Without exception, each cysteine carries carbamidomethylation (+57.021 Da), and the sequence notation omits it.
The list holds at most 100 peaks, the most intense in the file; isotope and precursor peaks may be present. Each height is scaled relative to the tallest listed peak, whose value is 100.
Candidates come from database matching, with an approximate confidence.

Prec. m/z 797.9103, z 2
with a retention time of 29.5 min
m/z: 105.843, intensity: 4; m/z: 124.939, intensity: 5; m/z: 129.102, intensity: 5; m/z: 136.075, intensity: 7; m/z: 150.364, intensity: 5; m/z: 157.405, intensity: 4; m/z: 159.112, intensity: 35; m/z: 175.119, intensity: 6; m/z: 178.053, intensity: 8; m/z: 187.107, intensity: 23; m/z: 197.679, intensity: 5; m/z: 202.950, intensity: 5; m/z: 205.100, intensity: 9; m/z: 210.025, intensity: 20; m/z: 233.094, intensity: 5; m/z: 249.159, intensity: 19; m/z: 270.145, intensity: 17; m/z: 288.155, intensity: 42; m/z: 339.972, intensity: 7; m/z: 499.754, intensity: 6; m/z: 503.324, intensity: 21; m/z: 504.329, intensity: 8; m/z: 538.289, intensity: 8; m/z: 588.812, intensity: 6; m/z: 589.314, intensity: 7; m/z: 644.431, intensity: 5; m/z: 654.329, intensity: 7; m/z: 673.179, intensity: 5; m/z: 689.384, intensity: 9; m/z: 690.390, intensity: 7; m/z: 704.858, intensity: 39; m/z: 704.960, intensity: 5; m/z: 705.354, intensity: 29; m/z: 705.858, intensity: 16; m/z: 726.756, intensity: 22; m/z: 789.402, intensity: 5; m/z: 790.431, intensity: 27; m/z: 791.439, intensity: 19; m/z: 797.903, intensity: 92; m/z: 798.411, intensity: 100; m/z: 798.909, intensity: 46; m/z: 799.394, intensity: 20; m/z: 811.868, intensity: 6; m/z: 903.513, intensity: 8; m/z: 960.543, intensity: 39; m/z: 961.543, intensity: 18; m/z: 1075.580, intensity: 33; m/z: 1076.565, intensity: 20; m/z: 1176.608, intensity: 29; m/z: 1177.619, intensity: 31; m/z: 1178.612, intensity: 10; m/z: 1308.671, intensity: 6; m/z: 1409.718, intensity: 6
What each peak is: a2 at 159.112; y1 at 175.119; b2 at 187.107; internal-TM-28 at 205.100; internal-TM at 233.094; b3-18 at 270.145; b3 at 288.155; y4 at 503.324; y4+i at 504.329; y10(2+) at 538.289; y11(2+) at 588.812; y11(2+)+i at 589.314; y12(2+) at 654.329; y6 at 689.384; y6+i at 690.390; y13(2+) at 704.858; y13(2+)+i at 705.354; y13(2+)+2i at 705.858; parent-17(2+) at 789.402; y7 at 790.431; y7+i at 791.439; parent(2+) at 797.903; parent(2+)+i at 798.411; parent(2+)+2i at 798.909; y8 at 903.513; y9 at 960.543; y9+i at 961.543; y10 at 1075.580; y11 at 1176.608; y11+i at 1177.619; y11+2i at 1178.612
Proposed peptide: SVTMTDGLTADKVTR (prob. 99%)
Mods: none; Elemental formula: C65H115N19O25S; Mass error: +1.8 ppm; Explained intensity: 79%; Backbone bonds with an ion: 10 of 14; From protein: SH2 domain-containing protein 3C (SH2D3C, Q8N5H7); Residues: 359-373; Taxon: Homo sapiens; Measured neutral mass: 1593.806 Da; Order not fixed by the main ion series: S1-V2, A10-D11, K12-T14

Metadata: The specimen is from Homo sapiens. Experimental condition: strain: HUVEC; material: endothelial cell lysate immunoprecipitate; genotype: wild-type p130Cas overexpression; treatment: VEGF; time: 10 min; extract: p130Cas IP; method: nanoLC-MS/MS Q Exactive, label-free DDA. The protease used was trypsin. Method used for fragmentation: HCD.